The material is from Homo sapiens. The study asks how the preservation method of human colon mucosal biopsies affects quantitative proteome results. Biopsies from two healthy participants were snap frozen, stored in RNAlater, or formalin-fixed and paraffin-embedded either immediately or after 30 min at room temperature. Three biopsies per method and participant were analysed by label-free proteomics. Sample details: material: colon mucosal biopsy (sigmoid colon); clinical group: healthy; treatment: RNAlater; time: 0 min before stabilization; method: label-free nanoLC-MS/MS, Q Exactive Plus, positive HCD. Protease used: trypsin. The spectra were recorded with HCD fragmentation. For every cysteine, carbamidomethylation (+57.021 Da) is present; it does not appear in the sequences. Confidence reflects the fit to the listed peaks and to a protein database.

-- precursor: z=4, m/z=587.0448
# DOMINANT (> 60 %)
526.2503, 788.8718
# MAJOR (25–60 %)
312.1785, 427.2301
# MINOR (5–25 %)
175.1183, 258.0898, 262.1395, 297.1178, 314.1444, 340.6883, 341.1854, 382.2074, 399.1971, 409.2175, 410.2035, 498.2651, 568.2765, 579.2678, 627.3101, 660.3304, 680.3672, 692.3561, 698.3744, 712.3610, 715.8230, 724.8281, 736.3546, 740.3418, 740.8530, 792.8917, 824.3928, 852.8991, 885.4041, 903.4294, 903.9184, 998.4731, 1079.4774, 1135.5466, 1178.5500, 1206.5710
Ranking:
1. QANILTGAPCLAHLEEEVHDK, probability 0.99
Modified residues: only the fixed ones
Theoretical neutral mass: 2344.1481 Da
Precursor mass error: +0.8 ppm
Organism: Homo sapiens
Measured neutral mass: 2344.150 Da
Stretches of unproven order: Q1-N3, D20-K21
Explained peaks: int(PC) at 258.0898; y2 at 262.1395; b3-17 at 297.1178; b3 at 314.1444; y3 at 399.1971; b4-18 at 409.2175; b4-17 at 410.2035; b4 at 427.2301; y4 at 498.2651; y13(3+) at 526.2503; y9(2+) at 568.2765; int(PCLAH) at 579.2678; y5 at 627.3101; y11(2+) at 660.3304; b7-18 at 680.3672; int(PCLAHL) at 692.3561; b7 at 698.3744; y12(2+) at 740.3418; y13(2+) at 788.8718; y14(2+) at 824.3928; y15(2+) at 852.8991; y7 at 885.4041; y16(2+) at 903.4294; y8 at 998.4731; y9 at 1135.5466; y10 at 1206.5710